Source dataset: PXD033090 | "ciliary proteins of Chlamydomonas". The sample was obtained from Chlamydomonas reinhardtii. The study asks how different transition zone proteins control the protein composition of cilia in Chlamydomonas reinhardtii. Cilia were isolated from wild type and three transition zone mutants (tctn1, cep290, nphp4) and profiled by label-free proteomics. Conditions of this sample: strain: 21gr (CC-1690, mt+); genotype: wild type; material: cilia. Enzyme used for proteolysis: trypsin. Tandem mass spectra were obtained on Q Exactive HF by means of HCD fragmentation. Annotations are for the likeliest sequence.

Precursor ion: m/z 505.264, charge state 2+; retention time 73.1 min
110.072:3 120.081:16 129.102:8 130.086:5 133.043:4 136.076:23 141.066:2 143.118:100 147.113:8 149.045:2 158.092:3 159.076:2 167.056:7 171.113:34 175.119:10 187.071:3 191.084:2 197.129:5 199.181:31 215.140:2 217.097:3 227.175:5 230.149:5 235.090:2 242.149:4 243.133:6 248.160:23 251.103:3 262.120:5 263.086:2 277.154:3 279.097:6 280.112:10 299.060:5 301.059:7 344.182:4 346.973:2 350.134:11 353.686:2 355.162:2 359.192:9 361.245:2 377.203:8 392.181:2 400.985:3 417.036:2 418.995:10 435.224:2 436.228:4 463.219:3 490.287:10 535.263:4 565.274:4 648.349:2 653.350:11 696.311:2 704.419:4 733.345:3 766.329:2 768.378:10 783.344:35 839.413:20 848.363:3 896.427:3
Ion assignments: y1-H2O+ at 129.102, y1-NH3+ at 130.086, Imm-Y at 136.076, a2+ at 143.118, y1+ at 147.113, internal AD-CO at 159.076, b2+ at 171.113, internal AD at 187.071, internal LE-CO at 215.140, y2-H2O+ at 230.149, b3+ at 242.149, internal LE at 243.133, y2+ at 248.160, internal DY-CO at 251.103, internal YL at 277.154, internal DY at 279.097, internal LET at 344.182, internal ADY at 350.134, y3-H2O+ at 359.192, y3+ at 377.203, internal DYL at 392.181, internal LADY at 463.219, y4+ at 490.287, y5+ at 653.350, y6+ at 768.378, y7+ at 839.413
Candidate sequences:
* GLADYLETK, very strong
Modified residues: none | Formula: C45H72N10O16 | Cleavages seen: 7 of 8 | From protein: Uncharacterized protein (CHLRE_09g392282v5, A0A2K3DE97) | Precursor neutral mass: 1008.513 Da